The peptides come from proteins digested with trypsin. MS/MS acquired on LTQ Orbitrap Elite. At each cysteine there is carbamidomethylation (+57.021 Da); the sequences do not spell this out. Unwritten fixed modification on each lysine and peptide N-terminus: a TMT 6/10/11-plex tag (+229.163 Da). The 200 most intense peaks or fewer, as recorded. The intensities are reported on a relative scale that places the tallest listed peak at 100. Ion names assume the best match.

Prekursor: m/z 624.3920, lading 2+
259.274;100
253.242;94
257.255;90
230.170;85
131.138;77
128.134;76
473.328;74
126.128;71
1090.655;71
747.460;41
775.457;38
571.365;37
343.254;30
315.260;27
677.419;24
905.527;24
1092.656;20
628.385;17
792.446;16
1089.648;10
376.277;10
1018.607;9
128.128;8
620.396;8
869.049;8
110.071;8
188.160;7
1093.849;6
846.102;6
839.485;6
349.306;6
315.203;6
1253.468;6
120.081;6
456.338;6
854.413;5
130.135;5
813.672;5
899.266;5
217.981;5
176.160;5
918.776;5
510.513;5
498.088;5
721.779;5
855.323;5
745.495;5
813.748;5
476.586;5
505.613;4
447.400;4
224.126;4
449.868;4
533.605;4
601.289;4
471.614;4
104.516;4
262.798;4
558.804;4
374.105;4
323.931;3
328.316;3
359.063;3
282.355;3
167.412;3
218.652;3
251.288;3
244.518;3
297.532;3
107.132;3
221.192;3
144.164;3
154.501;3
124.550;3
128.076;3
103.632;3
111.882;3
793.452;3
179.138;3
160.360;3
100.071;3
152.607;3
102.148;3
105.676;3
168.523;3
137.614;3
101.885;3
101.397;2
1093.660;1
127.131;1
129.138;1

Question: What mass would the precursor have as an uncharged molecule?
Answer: 1246.769 Da. Working: subtract the proton mass 1.00728 from the m/z, then multiply by 2.

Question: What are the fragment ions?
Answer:
376.277  y(1)
473.328  y(2)
620.396  y(3)
677.419  y(4)
792.446  y(5)
905.527  y(6)
343.254  b(1)
456.338  b(2)
571.365  b(3)
628.385  b(4)
775.457  b(5)
315.260  a(1)
747.460  a(5)
120.081  imm. F
230.170  cleaved tag
126.128  reporter
127.131  reporter
128.128  reporter
128.134  reporter
129.138  reporter
130.135  reporter
131.138  reporter
793.452  y(5) 13C

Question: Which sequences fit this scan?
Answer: ILDGFPK (prob. 99%)

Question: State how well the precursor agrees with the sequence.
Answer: The theoretical m/z is 624.3918, which gives an error of +0.3 ppm.

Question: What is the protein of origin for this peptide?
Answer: Prostaglandin-H2 D-isomerase / glutathione transferase (MGAL_10B007051, A0A8B6CQI6), residues 172 to 178.

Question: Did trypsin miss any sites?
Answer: No missed sites.